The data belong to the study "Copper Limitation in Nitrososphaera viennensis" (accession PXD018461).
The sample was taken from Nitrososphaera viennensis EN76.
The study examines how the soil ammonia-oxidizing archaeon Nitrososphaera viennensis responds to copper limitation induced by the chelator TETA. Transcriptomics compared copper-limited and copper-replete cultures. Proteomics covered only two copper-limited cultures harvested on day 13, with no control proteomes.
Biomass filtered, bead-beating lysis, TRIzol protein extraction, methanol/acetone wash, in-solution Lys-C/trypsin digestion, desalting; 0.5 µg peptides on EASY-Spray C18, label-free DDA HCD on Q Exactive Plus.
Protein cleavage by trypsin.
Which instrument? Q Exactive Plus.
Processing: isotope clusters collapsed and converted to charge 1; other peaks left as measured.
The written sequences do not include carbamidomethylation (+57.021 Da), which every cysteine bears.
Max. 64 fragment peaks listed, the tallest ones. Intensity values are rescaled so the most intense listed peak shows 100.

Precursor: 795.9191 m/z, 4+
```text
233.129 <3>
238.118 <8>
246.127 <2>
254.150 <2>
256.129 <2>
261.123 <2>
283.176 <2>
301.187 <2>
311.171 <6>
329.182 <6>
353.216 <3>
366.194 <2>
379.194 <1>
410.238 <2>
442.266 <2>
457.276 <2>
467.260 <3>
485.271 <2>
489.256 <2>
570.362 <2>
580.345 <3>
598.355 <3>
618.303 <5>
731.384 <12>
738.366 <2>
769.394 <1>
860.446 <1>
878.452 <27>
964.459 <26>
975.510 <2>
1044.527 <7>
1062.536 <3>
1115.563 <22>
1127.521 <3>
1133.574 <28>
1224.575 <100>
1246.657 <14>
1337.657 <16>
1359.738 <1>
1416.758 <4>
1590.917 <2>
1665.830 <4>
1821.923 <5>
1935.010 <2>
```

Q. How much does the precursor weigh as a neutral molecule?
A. Mass (neutral) 3179.647 Da, computed as (m/z − 1.00728) × 4.

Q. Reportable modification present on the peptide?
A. No, there is none to report.

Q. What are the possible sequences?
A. HTHLEIFPSAILGVGASIIPYPEHNQSPR (near certain)

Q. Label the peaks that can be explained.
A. 233.129: int. PY-28; 238.118: int. PSA-18; 256.129: int. PSA; 261.123: int. PY; 329.182: int. GASI; 366.194: b6^2+; 489.256: b4; 618.303: b5; 731.384: b6; 738.366: y6; 769.394: y13^2+; 860.446: b7-18; 878.452: b7; 964.459: y8; 975.510: b8; 1044.527: b9-18; 1062.536: b9; 1115.563: b10-18; 1127.521: y9; 1133.574: b10; 1224.575: y10; 1246.657: b11; 1337.657: y11; 1359.738: b12; 1416.758: b13; 1665.830: y15; 1821.923: y17; 1935.010: y18

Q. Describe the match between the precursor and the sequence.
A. From the calculated m/z, 795.9202, an error of -1.4 ppm follows.

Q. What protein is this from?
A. DNA-directed RNA polymerase subunit beta (rpoB, A0A060HG39), residues 600 to 628.